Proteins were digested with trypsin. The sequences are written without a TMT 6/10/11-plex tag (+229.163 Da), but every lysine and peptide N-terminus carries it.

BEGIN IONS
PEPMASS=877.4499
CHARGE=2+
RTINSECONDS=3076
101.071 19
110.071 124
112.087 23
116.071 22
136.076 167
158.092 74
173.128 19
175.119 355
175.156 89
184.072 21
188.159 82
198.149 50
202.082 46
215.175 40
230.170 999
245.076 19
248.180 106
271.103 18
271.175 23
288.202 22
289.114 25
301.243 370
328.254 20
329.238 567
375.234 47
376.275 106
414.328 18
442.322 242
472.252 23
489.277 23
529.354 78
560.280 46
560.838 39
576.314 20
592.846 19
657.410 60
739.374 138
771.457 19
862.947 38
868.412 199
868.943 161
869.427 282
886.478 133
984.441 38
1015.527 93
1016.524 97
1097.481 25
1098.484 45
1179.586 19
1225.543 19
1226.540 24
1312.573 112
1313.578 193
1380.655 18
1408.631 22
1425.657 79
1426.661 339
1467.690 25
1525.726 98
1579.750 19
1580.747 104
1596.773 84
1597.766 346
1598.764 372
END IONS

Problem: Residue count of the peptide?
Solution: 13 residues long.

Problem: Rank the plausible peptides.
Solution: VLSQNDEYSNSIR (99%)

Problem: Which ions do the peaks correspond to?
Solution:
- 230.17: intact tag
- 329.24: b1
- 301.24: a1
- 175.12: y1
- 442.32: b2
- 868.41: y7
- 136.08: immonium Y
- 868.94: precursor-NH3++
- 739.37: y6
- 886.48: b6
- 1312.57: y11
- 1016.52: b7 isotope
- 1015.53: b7
- 1425.66: y12
- 529.35: b3
- 158.09: y1-NH3
- 657.41: b4
- 375.23: y3
- 202.08: internal SN
- 289.11: internal SNS
- 1097.48: y9
- 1226.54: y10 isotope
- 489.28: y4
- 112.09: immonium R-NH3
- 472.25: y4-NH3
- 271.18: y2-NH3
- 1408.63: y12-NH3
- 288.20: y2
- 184.07: internal SN-H2O
- 576.31: y5
- 771.46: b5
- 1225.54: y10
- 101.07: immonium Q
- 245.08: internal DE
- 271.10: internal SNS-H2O
- 414.33: a2